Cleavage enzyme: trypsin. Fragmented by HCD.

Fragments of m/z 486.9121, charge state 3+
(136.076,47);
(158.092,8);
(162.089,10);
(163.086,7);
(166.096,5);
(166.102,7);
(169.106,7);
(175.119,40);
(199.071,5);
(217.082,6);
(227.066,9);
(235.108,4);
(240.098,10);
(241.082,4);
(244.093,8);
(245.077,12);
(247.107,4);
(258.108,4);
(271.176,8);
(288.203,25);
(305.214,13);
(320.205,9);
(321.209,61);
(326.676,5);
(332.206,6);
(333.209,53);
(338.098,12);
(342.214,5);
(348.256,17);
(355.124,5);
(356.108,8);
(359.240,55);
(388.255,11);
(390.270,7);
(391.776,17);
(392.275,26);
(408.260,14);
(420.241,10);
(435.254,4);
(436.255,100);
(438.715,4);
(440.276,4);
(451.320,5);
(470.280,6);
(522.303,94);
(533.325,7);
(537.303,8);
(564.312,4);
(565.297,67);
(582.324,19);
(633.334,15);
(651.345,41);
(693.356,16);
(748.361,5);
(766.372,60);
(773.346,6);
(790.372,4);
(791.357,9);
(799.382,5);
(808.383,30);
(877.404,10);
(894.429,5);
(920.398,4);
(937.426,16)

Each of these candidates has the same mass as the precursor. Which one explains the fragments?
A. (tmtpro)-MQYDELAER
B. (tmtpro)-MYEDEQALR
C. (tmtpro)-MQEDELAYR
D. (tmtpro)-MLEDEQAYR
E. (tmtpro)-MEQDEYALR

The answer is E, (tmtpro)-MEQDEYALR.

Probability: 0.99
Fragment matches: 175.12 [y1 +R]; 288.20 [y2 +L]; 359.24 [y3 +A]; 522.30 [y4 +Y]; 651.35 [y5 +E]; 766.37 [y6 +D]; 894.43 [y7 +Q]; 436.26 [b1 +(tmtpro)-M]; 565.30 [b2 +E]; 693.36 [b3 +Q]; 808.38 [b4 +D]; 937.43 [b5 +E]; 158.09 [y1-NH3]; 271.18 [y2-NH3]; 342.21 [y3-NH3]; 633.33 [y5-H2O]; 748.36 [y6-H2O]; 877.40 [y7-NH3]; 438.72 [y7-H2O++]; 790.37 [b4-H2O]; 791.36 [b4-NH3]; 920.40 [b5-NH3]; 408.26 [a1]; 537.30 [a2]; 217.08 [int. DE-CO]; 227.07 [int. DE-H2O]; 235.11 [int. YA]; 240.10 [int. EQ-H2O]; 244.09 [int. QD]; 245.08 [int. DE]; 258.11 [int. EQ]; 136.08 [imm. Y]; 305.21 [whole tag]